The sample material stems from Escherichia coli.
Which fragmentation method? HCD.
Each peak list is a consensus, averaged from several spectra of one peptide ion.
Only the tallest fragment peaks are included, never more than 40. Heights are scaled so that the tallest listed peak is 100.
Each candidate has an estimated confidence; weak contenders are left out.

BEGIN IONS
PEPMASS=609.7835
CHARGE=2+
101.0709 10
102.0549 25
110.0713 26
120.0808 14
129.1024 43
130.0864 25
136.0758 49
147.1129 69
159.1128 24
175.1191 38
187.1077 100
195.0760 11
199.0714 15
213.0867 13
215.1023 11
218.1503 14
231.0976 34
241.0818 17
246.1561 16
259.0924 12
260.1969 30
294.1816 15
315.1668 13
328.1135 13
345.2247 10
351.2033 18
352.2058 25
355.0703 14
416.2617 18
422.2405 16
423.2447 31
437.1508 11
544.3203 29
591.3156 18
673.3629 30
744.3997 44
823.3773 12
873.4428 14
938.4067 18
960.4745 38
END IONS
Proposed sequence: EESEAEQAVAR
Match confidence: 99%
Calculated mass: 1217.5524 Da
Bonds covered: 9 of 10
Protein match: Poly(A) polymerase I (pcnB, P0ABF1)
Residues: 16-26
Species: Escherichia coli
Stretches of unproven order: none
Matched peaks: Q immonium (101.07), a1 (102.05), y1 (175.12), a2 (231.10), b2-H2O (241.08), y2 (246.16), b2 (259.09), b3-H2O (328.11), y3 (345.22), y4 (416.26), y5 (544.32), y6 (673.36), y7 (744.40), y8 (873.44), y9 (960.47)